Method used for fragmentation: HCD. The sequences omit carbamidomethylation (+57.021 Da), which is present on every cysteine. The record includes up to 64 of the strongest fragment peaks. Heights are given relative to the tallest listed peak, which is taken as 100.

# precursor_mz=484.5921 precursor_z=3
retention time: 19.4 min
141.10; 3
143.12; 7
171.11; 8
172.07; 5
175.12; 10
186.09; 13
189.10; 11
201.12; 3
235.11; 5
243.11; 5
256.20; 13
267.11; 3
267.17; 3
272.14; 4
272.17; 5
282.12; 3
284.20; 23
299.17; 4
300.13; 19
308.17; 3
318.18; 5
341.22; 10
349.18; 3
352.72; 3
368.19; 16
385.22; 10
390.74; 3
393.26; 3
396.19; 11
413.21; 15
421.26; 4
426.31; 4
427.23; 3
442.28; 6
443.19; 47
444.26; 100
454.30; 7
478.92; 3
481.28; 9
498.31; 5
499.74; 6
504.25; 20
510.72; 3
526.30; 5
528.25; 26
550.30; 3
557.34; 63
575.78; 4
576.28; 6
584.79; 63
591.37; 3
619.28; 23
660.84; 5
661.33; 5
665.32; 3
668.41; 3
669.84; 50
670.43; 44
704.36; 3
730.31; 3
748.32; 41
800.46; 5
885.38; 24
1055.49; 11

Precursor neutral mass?
The calculation (m/z − 1.00728) × 3 returns 1450.754 Da.

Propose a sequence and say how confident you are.
(ac)-IKLGIHEDSQNR (confidence 90%); alternatively IK(ac)LGIHEDSQNR (confidence 10%)
Localization is not certain.

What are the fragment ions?
143.12: internal LG-CO
171.11: internal LG
175.12: y1
243.11: internal QN
256.20: a2
267.11: internal HE
267.17: b2-NH3
272.14: y2-NH3
284.20: b2
308.17: internal GIH
352.72: b6++
421.26: internal LGIH
426.31: a4
443.19: y7++
454.30: b4
478.92: precursor-NH3+++
499.74: y8++
504.25: y4
528.25: y9++
575.78: y10-H2O++
576.28: y10-NH3++
584.79: y10++
619.28: y5
730.31: y6-H2O
748.32: y6
885.38: y7
1055.49: y9

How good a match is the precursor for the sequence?
The theoretical value, m/z 484.5916, yields a relative error of +1.1 ppm.